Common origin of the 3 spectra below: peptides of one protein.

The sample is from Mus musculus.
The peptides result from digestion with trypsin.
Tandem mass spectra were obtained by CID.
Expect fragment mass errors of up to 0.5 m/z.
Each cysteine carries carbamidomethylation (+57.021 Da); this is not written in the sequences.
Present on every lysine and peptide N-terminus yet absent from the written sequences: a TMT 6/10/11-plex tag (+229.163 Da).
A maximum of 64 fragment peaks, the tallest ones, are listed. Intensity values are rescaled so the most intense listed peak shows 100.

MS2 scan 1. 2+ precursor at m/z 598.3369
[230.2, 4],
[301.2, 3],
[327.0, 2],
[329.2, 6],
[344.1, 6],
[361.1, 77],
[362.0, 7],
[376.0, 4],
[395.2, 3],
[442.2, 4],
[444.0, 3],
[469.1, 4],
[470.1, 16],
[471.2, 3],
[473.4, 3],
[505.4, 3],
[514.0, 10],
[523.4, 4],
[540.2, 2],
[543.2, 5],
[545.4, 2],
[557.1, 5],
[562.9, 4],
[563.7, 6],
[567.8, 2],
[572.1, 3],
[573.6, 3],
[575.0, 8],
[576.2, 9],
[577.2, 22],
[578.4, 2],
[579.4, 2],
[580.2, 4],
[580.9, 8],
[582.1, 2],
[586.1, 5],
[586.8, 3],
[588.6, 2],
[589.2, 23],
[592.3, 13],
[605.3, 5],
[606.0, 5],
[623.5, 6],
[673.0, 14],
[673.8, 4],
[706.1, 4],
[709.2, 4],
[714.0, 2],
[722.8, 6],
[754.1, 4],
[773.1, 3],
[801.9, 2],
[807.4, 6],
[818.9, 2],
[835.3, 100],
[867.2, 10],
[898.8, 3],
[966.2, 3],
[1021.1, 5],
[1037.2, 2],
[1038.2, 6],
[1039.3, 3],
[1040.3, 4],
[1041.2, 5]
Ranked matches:
* VLTYEWR (confidence 0.98)
Matched peaks: 361.1 = y2, 754.1 = y5, 867.2 = y6, 329.2 = b1, 442.2 = b2, 543.2 = b3, 835.3 = b5, 344.1 = y2-NH3, 301.2 = a1, 589.2 = p-H2O 2+, 362.0 = y2 13C

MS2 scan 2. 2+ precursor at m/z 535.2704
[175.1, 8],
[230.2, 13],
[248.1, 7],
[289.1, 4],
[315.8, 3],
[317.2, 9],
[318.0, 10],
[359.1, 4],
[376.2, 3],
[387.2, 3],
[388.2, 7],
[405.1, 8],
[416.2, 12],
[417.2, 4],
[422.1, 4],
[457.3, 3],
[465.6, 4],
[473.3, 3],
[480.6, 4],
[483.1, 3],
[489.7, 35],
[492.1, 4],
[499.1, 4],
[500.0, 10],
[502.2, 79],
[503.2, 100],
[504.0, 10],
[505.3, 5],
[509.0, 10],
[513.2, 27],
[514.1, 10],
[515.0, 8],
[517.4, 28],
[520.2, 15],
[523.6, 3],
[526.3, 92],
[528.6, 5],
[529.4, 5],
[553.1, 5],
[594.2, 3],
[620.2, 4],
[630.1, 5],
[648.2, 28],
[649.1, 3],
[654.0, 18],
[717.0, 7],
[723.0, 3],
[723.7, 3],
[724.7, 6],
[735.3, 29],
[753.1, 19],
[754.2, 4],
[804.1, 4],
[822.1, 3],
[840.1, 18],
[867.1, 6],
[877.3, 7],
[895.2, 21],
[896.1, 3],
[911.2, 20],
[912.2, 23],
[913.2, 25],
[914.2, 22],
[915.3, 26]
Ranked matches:
* SVTMSCR (confidence 0.99)
Matched peaks: 175.1 = y1, 422.1 = y3, 553.1 = y4, 654.0 = y5, 753.1 = y6, 317.2 = b1, 416.2 = b2, 648.2 = b4, 735.3 = b5, 895.2 = b6, 318.0 = y2-NH3, 405.1 = y3-NH3, 499.1 = b3-H2O, 630.1 = b4-H2O, 877.3 = b6-H2O, 289.1 = a1, 388.2 = a2, 526.3 = p-H2O 2+, 417.2 = b2 13C, 649.1 = b4 13C, 754.2 = y6 13C, 896.1 = b6 13C

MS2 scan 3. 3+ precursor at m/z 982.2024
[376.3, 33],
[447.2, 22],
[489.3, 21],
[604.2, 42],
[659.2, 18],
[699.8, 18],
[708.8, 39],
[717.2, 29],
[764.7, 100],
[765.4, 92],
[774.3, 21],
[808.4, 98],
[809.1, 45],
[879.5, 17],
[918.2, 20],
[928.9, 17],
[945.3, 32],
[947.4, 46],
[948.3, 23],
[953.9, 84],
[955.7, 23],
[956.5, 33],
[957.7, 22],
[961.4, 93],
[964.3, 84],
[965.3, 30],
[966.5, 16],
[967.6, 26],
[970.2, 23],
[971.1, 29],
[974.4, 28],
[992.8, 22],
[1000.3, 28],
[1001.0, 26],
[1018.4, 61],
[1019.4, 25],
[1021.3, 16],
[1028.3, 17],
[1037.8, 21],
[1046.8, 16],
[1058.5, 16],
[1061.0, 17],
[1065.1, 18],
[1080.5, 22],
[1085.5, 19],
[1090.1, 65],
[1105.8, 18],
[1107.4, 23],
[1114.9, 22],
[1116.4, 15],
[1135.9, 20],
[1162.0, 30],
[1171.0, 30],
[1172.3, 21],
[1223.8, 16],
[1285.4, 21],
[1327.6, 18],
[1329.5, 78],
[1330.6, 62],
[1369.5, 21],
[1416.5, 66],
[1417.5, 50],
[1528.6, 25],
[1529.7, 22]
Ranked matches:
* MVITQTDPDVSPGTTNLDIIDLK (confidence 0.99)
Matched peaks: 376.3 = y1, 489.3 = y2, 604.2 = y3, 717.2 = y4, 945.3 = y6, 1058.5 = y7, 1172.3 = y8, 1528.6 = y12, 764.7 = y12 2+, 808.4 = y13 2+, 964.3 = y16 2+, 1021.3 = y17 2+, 1135.9 = y19 2+, 1018.4 = b7, 1329.5 = b10, 1416.5 = b11, 708.8 = b11 2+, 1114.9 = b19 2+, 1171.0 = b20 2+, 1285.4 = b22 2+, 699.8 = b11-H2O 2+, 1162.0 = b20-H2O 2+, 774.3 = a5, 1000.3 = b17 2+ or b7-H2O, 1019.4 = b7 13C, 1330.6 = b10 13C, 1417.5 = b11 13C, 1529.7 = y12 13C

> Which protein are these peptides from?
MAM domain-containing glycosylphosphatidylinositol anchor protein 2 (Mdga2, P60755).

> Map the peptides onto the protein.
MVITQTDPDVSPGTTNLDIIDLK (386-408), SVTMSCR (556-562), VLTYEWR (571-577).

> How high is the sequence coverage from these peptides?
37 of 949 residues; coverage 4%.